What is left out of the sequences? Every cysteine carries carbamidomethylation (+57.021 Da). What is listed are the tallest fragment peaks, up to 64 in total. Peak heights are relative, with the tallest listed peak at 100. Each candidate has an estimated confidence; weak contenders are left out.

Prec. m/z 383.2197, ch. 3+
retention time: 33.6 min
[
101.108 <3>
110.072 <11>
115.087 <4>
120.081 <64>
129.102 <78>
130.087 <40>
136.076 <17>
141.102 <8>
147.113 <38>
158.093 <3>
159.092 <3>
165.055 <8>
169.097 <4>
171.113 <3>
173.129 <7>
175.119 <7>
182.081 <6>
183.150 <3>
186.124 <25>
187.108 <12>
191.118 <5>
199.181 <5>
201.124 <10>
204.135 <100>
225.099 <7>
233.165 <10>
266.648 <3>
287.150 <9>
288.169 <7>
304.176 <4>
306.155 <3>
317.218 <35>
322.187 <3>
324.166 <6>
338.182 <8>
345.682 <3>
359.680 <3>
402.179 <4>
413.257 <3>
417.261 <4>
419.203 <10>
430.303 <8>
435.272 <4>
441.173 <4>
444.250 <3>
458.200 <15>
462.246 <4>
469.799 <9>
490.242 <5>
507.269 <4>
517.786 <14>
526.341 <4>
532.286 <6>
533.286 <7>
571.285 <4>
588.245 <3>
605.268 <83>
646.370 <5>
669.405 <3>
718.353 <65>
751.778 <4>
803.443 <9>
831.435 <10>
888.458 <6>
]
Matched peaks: y1 (147.113) | y2 (204.135) | y3 (317.218) | y4 (430.303) | y8++ (444.250) | y9++ (517.786) | b3 (417.261) | b4 (532.286) | b4++ (266.648) | b6 (718.353) | b6++ (359.680) | b7 (831.435) | y1-H2O (129.102) | y1-NH3 (130.087) | y2-H2O (186.124) | y2-NH3 (187.108) | a2 (233.165) | a7 (803.443) | internal-LG (171.113) | internal-FR (304.176) | internal-FRD (419.203) | internal-RDAD (458.200) | internal-FRDA (490.242) | imm K (101.108) | imm F (120.081)
Peptide candidates:
* LFRDADILGK, probability 0.99
Modified residues: none
Chemical formula: C52H86N14O15
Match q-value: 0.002
Observed mass: 1146.637 Da
Specificity: one end was not made by the enzyme
Stretches of unproven order: A5-D6

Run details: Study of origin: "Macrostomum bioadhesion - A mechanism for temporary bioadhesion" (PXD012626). This one is from Macrostomum lignano. Sample conditions: strain: DV1. Digestion enzyme: trypsin. Spectra were recorded on Q Exactive using HCD fragmentation.